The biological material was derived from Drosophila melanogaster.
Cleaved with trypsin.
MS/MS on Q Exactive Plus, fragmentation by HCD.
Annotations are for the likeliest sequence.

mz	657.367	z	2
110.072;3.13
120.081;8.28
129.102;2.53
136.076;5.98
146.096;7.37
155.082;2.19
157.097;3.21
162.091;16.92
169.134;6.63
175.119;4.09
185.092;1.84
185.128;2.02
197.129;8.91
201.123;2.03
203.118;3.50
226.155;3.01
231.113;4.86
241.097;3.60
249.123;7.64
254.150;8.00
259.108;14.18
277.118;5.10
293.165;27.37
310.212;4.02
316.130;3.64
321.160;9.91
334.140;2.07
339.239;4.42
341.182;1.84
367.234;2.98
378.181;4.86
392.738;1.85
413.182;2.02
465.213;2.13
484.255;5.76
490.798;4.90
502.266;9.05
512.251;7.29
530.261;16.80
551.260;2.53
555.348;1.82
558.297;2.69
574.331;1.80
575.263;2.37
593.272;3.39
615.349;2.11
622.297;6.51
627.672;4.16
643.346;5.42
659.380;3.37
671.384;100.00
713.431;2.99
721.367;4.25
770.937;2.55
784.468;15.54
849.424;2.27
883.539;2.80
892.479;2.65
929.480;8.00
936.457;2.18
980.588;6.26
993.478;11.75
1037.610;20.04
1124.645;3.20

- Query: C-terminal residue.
  It is arginine (R).

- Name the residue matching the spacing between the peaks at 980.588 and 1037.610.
  Between the peaks lies a gap of 57.022, matching glycine (G), for which the residue mass is 57.021.

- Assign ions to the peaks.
  175.119 (y1), 574.331 (y5), 671.384 (y6), 784.468 (y7), 392.738 (y7²⁺), 883.539 (y8), 980.588 (y9), 490.798 (y9²⁺), 1037.610 (y10), 1124.645 (y11), 277.118 (b2), 334.140 (b3), 530.261 (b5), 643.346 (b6), 259.108 (b2-H2O), 316.130 (b3-H2O), 413.182 (b4-H2O), 512.251 (b5-H2O), 162.091 (a1), 249.123 (a2), 502.266 (a5), 615.349 (a6), 155.082 (int GP), 169.134 (int PV-CO), 197.129 (int PV), 254.150 (int GPV), 310.212 (int PVI), 341.182 (int SGPV), 367.234 (int GPVI), 120.081 (F immonium)

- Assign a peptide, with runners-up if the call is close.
  (+42.01)-FSGPVIPGQTLR, 85%

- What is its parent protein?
  Peroxisomal multifunctional enzyme type 2 (Mfe2, Q9VXJ0), residues 549 to 560.

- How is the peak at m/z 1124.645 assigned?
  Ion: y11. m/z: 1124.645. Corresponds to the last 11 residues (SGPVIPGQTLR), charge 1+.

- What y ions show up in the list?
  y1, y5, y6, y7, y8, y9, y10 and y11.

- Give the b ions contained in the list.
  b2, b3, b5 and b6.